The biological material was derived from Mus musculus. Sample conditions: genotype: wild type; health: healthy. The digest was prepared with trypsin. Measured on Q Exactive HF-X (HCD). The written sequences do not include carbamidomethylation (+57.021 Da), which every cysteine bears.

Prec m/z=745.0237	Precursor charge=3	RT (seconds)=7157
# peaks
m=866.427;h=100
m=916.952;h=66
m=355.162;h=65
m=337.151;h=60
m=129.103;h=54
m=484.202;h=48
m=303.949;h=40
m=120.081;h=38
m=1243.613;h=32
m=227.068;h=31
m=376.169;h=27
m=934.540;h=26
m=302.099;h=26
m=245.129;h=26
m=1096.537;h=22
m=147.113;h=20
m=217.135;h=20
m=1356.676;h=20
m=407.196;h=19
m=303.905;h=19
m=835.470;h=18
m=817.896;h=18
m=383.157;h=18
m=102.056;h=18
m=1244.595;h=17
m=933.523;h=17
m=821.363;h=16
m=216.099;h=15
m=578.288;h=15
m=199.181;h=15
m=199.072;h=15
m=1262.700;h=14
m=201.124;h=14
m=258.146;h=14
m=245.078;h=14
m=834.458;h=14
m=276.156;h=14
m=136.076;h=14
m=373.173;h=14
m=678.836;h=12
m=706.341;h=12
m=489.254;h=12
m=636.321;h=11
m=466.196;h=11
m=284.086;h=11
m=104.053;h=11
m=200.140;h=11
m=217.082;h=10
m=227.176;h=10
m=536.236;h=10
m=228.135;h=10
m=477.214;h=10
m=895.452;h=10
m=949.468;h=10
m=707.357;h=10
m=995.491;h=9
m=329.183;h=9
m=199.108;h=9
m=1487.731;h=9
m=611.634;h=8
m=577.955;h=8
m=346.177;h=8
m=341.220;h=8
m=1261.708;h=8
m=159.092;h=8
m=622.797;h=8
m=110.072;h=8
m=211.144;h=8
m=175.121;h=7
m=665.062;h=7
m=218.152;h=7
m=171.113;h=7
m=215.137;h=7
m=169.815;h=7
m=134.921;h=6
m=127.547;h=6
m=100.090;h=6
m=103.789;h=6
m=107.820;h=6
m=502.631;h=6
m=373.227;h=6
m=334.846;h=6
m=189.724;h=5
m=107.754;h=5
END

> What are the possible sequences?
* EDGVTPFMIFFKDGLEMEK [firm]

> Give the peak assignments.
102.056 → a1+
104.053 → immonium M
120.081 → immonium F
129.103 → y1-H2O+
147.113 → y1+
171.113 → GL internal
199.108 → TP internal
201.124 → VT internal
217.082 → a2+
217.135 → PF-CO internal
227.068 → b2-H2O+
245.078 → b2+
245.129 → PF internal
258.146 → y2-H2O+
276.156 → y2+
284.086 → b3-H2O+
302.099 → b3+
346.177 → TPF internal
373.173 → DGVT internal
376.169 → PFM internal
383.157 → b4-H2O+
407.196 → y3+
477.214 → TPFM internal
484.202 → b5-H2O+
489.254 → PFMI internal
536.236 → y4+
636.321 → PFMIF internal
706.341 → y6+
817.896 → y13++
821.363 → y7+
866.427 → y14++
916.952 → y15++
949.468 → y8+
1096.537 → y9+
1243.613 → y10+
1356.676 → y11+
1487.731 → y12+